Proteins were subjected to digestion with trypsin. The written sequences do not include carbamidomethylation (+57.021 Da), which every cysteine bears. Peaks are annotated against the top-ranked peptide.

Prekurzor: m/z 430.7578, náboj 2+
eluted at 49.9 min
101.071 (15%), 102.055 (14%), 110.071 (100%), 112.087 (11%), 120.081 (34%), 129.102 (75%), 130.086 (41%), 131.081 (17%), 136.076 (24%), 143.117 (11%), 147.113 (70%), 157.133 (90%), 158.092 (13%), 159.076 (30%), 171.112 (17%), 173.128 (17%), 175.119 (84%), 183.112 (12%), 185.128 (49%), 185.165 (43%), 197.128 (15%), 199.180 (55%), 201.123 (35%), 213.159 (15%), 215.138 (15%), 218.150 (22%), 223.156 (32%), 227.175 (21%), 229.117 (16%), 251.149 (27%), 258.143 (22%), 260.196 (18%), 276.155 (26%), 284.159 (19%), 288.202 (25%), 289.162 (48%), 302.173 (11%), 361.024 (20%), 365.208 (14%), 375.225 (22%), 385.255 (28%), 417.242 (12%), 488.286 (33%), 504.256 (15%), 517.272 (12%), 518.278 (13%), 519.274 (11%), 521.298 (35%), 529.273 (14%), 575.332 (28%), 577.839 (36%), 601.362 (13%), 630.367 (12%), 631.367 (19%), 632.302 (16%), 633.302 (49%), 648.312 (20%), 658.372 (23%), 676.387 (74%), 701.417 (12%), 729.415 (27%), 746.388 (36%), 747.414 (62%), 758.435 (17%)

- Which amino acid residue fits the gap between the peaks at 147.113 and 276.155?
  The separation is 129.042, consistent with glutamate (E) at residue mass 129.043.

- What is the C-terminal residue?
  Lysine [K].

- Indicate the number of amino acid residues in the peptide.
  Its length is 8 residues.

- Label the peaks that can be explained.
  y1 +K = 147.11; y2 +E = 276.16; y3 +V = 375.23; y6 +TSL = 676.39; b2 +LA = 185.13; y1-H2O = 129.10; y1-NH3 = 130.09; y2-H2O = 258.14; y6-H2O = 658.37; y7-H2O = 729.42; y7-H2O++ = 365.21; a2 = 157.13; int. TSL-H2O = 284.16; int. TSL = 302.17; immonium E = 102.06

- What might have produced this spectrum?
  #1 LATSLVEK (99%)

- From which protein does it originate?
  TBC1 domain family member 20 (Tbc1d20, Q9D9I4), residues 160 to 167.